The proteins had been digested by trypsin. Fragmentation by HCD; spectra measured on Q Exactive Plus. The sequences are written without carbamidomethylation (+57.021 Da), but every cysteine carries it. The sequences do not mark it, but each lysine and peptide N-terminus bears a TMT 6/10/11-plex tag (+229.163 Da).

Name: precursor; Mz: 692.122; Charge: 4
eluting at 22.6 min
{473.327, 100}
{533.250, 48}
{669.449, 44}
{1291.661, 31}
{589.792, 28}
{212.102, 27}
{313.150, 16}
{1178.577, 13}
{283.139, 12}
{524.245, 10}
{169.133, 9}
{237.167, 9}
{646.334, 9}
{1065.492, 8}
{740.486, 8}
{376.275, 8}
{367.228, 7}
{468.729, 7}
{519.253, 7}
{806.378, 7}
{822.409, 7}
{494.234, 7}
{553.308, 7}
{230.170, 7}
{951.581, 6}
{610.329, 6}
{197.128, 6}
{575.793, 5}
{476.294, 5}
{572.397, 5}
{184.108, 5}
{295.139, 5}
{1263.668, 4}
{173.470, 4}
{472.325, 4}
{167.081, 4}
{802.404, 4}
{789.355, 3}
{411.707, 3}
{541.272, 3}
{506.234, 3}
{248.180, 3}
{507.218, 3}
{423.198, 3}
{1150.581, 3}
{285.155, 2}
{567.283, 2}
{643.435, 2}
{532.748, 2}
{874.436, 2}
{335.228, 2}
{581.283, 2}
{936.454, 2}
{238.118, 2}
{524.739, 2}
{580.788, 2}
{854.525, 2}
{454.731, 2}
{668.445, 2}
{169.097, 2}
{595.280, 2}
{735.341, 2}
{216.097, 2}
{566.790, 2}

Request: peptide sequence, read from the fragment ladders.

Precursor: m/z 692.122; charge: 4+; neutral mass: 2764.459 Da.

y series, read from the C-terminus, starting from water plus a proton (19.018):
y1 376.275: +357.257 = K(+229.16)
y2 473.327: +97.052 = P
y3 572.397: +99.070 = V
y4 669.449: +97.052 = P
y5 740.486: +71.037 = A
y6 854.525: +114.039 = N
y7 951.581: +97.056 = P
From the final y ion to the full peptide (MH+): 1813.89 = a gap, not read here

b-ion ladder, read starting at the N-terminus, from a single proton (1.007):
b1 367.228: +366.221 = H with the terminal +229.16
b2 553.308: +186.080 = W
b3 610.329: +57.021 = G
b5 822.409: +212.080 = a gap that fits D + P (order open)
b6 936.454: +114.045 = N
b7 1065.492: +129.038 = E
b8 1178.577: +113.085 = L/I
b9 1291.661: +113.084 = L/I

Given the precursor mass, the b ion at 1291.661 and the y ion at 951.581 break bonds that are 523.23 apart: a gap, not read here

Together the steps give HWG<212.080>NELL<523.23>PNAPVPK, with each open stretch written as its mass. Each L may be isoleucine.

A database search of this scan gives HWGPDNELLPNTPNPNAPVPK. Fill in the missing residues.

212.080: PD, 212.080 by calculation
523.23: PNTPN, 523.239 by calculation
Peptide mass: 2764.470 Da (calculated).

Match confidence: 99%
Annotated peaks:
473.327 → y2
533.250 → b7++
669.449 → y4
1291.661 → b9
589.792 → b8++
212.102 → int(PN)
313.150 → int(PNT)
1178.577 → b8
283.139 → int(PNA)
524.245 → b7-H2O++
169.133 → int(PV-CO)
237.167 → y2++
646.334 → b9++
1065.492 → b7
740.486 → y5
376.275 → y1
367.228 → b1
468.729 → b6++
822.409 → b5
494.234 → int(PNPNA)
553.308 → b2
230.170 → tag ion
951.581 → y7
610.329 → b3
197.128 → int(PV)
476.294 → y7++
572.397 → y3
184.108 → int(PN-CO)
295.139 → int(PNT-H2O)
1263.668 → a9
802.404 → b12++
411.707 → b5++
423.198 → int(PNPN)
1150.581 → a8
335.228 → y4++
581.283 → b8-NH3++
936.454 → b6
524.739 → b7-NH3++
580.788 → b8-H2O++
854.525 → y6
169.097 → int(AP)
216.097 → int(NT)